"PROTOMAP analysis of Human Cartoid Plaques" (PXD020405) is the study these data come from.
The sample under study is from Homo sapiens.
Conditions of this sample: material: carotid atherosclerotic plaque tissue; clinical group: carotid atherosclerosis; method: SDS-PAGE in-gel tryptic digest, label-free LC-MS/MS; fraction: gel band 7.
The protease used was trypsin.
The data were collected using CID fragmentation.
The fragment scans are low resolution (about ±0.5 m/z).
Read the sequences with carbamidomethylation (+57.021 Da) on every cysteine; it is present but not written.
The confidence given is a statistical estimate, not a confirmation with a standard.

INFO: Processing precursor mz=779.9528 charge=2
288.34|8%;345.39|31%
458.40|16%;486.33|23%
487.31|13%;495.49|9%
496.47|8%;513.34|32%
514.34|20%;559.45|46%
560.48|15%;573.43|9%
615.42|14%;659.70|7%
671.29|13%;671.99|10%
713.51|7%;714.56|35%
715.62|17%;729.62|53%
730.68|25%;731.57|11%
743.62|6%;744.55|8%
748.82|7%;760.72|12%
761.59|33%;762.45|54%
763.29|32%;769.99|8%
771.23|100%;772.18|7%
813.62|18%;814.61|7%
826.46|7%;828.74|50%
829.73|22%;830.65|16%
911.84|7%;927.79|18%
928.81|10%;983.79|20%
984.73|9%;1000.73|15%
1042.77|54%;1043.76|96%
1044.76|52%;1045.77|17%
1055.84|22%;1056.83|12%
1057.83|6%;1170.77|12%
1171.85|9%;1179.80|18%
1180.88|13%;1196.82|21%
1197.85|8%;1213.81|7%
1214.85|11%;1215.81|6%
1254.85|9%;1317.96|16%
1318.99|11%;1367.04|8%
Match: QLFDQVVK[+42.0106]TIGLR 90%
Formula: C71H119N19O20
Mass error: +2.0 ppm
Explained intensity: 49%
Cleavages seen: 10 of 12
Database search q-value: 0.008
Measured neutral mass: 1557.891 Da
Order not shown by the fragments: Q1-L2, L12-R13
Fragment annotation:
mz,ion
288.34,y2
345.39,y3
458.40,y4
559.45,y5
729.62,y6
828.74,y7
927.79,y8
1055.84,y9
1170.77,y10
1317.96,y11
659.70,y11(2+)
1000.73,b8
1214.85,b10
486.33,b4-H2O
615.42,b5-NH3
713.51,b6-H2O
813.62,b7-NH3
1196.82,b10-H2O
1254.85,b11-NH3
1367.04,b12-H2O
771.23,p-H2O(2+)
560.48,y5+i
730.68,y6+i
814.61,b7-NH3+i
829.73,y7+i
928.81,y8+i
1056.83,y9+i
1171.85,y10+i
1197.85,b10-H2O+i
1215.81,b10+i
1318.99,y11+i